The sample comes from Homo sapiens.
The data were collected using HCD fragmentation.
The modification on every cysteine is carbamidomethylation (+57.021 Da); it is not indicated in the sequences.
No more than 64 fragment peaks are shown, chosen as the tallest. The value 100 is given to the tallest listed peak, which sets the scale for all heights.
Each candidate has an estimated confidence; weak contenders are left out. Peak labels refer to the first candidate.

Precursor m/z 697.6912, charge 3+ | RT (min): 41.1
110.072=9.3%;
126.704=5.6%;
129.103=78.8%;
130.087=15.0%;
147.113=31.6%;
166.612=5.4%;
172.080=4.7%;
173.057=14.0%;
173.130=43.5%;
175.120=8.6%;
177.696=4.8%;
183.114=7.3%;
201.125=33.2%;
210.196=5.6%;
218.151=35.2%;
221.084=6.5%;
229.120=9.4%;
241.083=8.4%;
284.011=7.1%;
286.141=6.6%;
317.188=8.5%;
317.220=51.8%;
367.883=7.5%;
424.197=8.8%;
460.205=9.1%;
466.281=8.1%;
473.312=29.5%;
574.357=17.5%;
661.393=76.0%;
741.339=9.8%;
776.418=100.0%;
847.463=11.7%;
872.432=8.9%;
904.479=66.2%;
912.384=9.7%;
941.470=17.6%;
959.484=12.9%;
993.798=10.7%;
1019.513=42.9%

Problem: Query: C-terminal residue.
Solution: Lysine [K].

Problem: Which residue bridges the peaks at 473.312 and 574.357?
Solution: A gap of 101.045 fits threonine (T), residue mass 101.048.

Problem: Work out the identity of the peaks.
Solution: [(147.113, "y(1)"), (218.151, "y(2)"), (317.220, "y(3)"), (473.312, "y(5)"), (574.357, "y(6)"), (661.393, "y(7)"), (776.418, "y(8)"), (847.463, "y(9)"), (904.479, "y(10)"), (1019.513, "y(11)"), (872.432, "b(8)"), (959.484, "b(9)"), (129.103, "y(1)-H2O"), (130.087, "y(1)-NH3"), (201.125, "y(2)-NH3"), (741.339, "b(7)-H2O"), (941.470, "b(9)-H2O"), (173.057, "int. DG"), (229.120, "int. LD"), (286.141, "int. LDG")]

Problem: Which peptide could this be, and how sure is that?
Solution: LKEEDGSLSLDGADSTGVVAK
Confidence: 0.99
Close rivals: n/a

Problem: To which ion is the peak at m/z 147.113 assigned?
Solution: The m/z 147.113 peak is y(1), meaning the last residue (K), charge 1+.

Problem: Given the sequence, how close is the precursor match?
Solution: Theoretical m/z = 697.6866, thus error = +6.6 ppm.

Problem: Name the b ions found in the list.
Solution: b8 and b9.

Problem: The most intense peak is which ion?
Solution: The peak at m/z 776.418 comes from y(8), that is, the last 8 residues (DSTGVVAK), charge 1+.